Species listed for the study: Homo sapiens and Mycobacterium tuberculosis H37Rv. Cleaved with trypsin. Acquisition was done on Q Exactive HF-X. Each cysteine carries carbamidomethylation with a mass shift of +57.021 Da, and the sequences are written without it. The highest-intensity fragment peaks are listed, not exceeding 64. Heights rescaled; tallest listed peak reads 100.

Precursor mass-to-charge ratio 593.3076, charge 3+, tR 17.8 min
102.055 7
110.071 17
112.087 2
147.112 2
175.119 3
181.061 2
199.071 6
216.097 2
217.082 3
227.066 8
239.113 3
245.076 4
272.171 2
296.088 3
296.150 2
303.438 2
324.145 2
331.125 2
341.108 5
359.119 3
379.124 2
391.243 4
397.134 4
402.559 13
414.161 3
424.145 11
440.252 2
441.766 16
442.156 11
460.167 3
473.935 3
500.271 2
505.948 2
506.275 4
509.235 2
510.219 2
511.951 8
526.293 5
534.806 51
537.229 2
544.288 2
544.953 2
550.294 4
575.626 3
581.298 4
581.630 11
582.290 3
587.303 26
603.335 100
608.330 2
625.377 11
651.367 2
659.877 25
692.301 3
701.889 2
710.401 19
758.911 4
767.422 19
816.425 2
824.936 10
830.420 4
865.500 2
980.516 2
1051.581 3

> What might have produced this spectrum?
EDNTIHWTRPQKPR [0.99]

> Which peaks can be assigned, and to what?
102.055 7 a1
110.071 17 imm. H
112.087 2 imm. R-NH3
147.112 2 ?
175.119 3 y1
181.061 2 ?
199.071 6 ?
216.097 2 int NT
217.082 3 a2
227.066 8 b2-H2O
239.113 3 ?
245.076 4 b2
272.171 2 y2
296.088 3 ?
296.150 2 int HW-CO
303.438 2 ?
324.145 2 int HW
331.125 2 a3
341.108 5 b3-H2O
359.119 3 b3
379.124 2 ?
391.243 4 y6 2+
397.134 4 ?
402.559 13 ?
414.161 3 ?
424.145 11 ?
440.252 2 ?
441.766 16 y7 2+
442.156 11 b4-H2O
460.167 3 b4
473.935 3 y11 3+
500.271 2 ?
505.948 2 ?
506.275 4 ?
509.235 2 ?
510.219 2 ?
511.951 8 y12 3+
526.293 5 y8-NH3 2+
534.806 51 y8 2+
537.229 2 ?
544.288 2 ?
544.953 2 ?
550.294 4 y13 3+
575.626 3 ?
581.298 4 ?
581.630 11 ?
582.290 3 ?
587.303 26 precursor-H2O 3+
603.335 100 y9 2+
608.330 2 ?
625.377 11 y5
651.367 2 y10-NH3 2+
659.877 25 y10 2+
692.301 3 b6-H2O
701.889 2 y11-NH3 2+
710.401 19 y11 2+
758.911 4 y12-NH3 2+
767.422 19 y12 2+
816.425 2 y13-NH3 2+
824.936 10 y13 2+
830.420 4 ?
865.500 2 y7-NH3
980.516 2 ?
1051.581 3 y8-NH3